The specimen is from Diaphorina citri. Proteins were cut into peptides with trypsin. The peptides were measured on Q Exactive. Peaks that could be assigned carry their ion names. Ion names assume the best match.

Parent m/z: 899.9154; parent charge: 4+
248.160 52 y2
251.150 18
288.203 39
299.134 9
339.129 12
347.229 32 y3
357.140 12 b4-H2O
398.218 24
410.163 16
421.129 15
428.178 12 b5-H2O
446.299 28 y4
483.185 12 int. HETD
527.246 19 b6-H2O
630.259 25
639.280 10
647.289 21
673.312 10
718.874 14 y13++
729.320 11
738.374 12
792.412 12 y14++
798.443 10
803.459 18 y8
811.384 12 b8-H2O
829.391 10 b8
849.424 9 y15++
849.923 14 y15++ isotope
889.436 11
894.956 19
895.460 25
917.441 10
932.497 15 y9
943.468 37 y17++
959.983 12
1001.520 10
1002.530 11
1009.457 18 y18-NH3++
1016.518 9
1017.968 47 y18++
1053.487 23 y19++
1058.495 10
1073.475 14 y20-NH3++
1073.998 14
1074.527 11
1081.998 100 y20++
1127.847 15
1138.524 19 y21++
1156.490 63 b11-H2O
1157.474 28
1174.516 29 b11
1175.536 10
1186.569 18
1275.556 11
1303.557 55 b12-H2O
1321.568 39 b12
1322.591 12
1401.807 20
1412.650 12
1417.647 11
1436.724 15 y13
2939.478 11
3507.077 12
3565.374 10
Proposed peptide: ESGTAVFHETDFLGAC(+45.99)STNFNFDKEGNSVVVTK - high, 90%
Modified residues: methylthio (MMTS) blocking on C16; Molecular formula: C156H234N40O54S2; Monoisotopic mass: 3595.6235 Da; Matched intensity: 57%; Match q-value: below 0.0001; Protein: Apolipophorins (LOC103518760, A0A3Q0JGS1); Location: 131-163; Organism: Diaphorina citri; Neutral mass: 3595.632 Da; Residues whose order the peaks leave open: E1-H8, E9-D11, S17-T18, N21-K24, G26-V29, T32-K33